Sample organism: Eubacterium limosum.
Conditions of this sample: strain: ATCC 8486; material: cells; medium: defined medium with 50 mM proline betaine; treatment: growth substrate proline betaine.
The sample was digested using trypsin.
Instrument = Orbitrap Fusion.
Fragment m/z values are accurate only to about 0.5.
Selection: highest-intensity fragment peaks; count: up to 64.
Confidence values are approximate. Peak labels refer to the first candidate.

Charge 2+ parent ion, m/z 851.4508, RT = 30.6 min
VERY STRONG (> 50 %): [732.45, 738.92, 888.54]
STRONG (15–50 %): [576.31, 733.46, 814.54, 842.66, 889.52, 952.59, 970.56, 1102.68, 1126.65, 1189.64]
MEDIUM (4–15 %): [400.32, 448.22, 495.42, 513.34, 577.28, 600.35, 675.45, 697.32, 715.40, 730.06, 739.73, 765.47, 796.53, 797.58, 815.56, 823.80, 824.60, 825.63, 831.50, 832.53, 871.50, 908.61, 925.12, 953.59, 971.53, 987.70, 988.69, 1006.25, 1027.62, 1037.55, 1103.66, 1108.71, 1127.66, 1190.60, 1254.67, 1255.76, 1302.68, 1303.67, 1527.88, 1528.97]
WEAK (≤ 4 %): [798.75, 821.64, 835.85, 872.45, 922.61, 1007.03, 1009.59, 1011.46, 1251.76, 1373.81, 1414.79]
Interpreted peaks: 400.32 -> b5+ | 448.22 -> y3+ | 495.42 -> b6-H2O+ | 513.34 -> b6+ | 576.31 -> y4+ | 577.28 -> y4+ 13C | 600.35 -> b7+ | 675.45 -> y5+ | 697.32 -> b8-H2O+ | 732.45 -> y6+ | 733.46 -> y6+ 13C | 796.53 -> b9-H2O+ | 797.58 -> b9-H2O+ 13C | 814.54 -> b9+ | 815.56 -> b9+ 13C | 831.50 -> y7+ | 832.53 -> y7+ 13C | 842.66 -> p-H2O++ | 871.50 -> b10+ | 872.45 -> b10+ 13C | 888.54 -> y8+ | 889.52 -> y8+ 13C | 952.59 -> b11-H2O+ | 953.59 -> b11-H2O+ 13C | 970.56 -> b11+ | 971.53 -> b11+ 13C | 987.70 -> y9+ | 988.69 -> y9+ 13C | 1009.59 -> b12-H2O+ | 1027.62 -> b12+ | 1102.68 -> y10+ | 1103.66 -> y10+ 13C | 1108.71 -> b13-H2O+ | 1126.65 -> b13+ | 1127.66 -> b13+ 13C | 1189.64 -> y11+ | 1190.60 -> y11+ 13C | 1254.67 -> b14+ | 1255.76 -> b14+ 13C | 1302.68 -> y12+ | 1303.67 -> y12+ 13C | 1373.81 -> y13+ | 1414.79 -> b15+ | 1527.88 -> b16+ | 1528.97 -> b16+ 13C
Top hit: GSALAISDVGVGVQC(cam)LR 0.99
Modified residues: carbamidomethylation on C15
Monoisotopic mass: 1700.8880 Da
Mass error: -0.5 ppm
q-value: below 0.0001